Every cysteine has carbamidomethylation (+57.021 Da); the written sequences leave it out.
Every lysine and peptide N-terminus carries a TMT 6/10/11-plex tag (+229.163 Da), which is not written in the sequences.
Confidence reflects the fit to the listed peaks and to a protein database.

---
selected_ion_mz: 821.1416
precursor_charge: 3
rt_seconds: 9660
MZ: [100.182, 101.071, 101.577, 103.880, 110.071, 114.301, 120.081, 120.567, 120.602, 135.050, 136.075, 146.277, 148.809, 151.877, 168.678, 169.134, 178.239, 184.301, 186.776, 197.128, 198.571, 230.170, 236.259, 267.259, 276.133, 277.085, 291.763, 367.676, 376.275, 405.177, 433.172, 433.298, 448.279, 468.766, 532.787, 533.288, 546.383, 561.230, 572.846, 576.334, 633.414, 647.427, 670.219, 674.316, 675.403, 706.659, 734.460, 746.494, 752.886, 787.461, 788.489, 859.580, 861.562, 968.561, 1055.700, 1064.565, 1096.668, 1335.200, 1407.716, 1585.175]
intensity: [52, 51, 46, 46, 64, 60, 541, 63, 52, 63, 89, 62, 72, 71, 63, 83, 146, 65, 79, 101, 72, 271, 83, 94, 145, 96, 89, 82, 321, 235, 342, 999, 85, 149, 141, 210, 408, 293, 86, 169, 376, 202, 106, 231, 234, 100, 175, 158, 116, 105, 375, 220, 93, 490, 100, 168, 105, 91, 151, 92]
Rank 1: AFQVLM(ox)ELDNPVLISLGK, firm
Modifications: oxidation on M6
Molecular formula: C107[13C]8H191N23[15N]2O31S
Theoretical neutral mass: 2460.4068 Da
Share of listed intensity explained: 49%
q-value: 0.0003
Taxon: Felis catus
Observed mass: 2460.403 Da
Stretches of unproven order: A1-F2, M6-E7, L8-N10, P11-V12
Peaks accounted for:
- immonium Q, 101.071
- immonium F, 120.081
- internal PV-CO, 169.134
- internal PV, 197.128
- whole tag, 230.170
- internal FQ, 276.133
- internal M(ox)E, 277.085
- y1, 376.275
- y2, 433.298
- b2, 448.279
- y3, 546.383
- b3, 576.334
- y4, 633.414
- b4, 675.403
- y5, 746.494
- b5, 788.489
- y6, 859.580
- y8, 1055.700
- b7, 1064.565

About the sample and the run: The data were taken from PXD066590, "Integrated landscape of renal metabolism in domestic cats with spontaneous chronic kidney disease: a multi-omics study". The material is from Felis catus. Conditions of this sample: material: kidney medulla. Proteolysis: trypsin. Spectra from Orbitrap Fusion Lumos.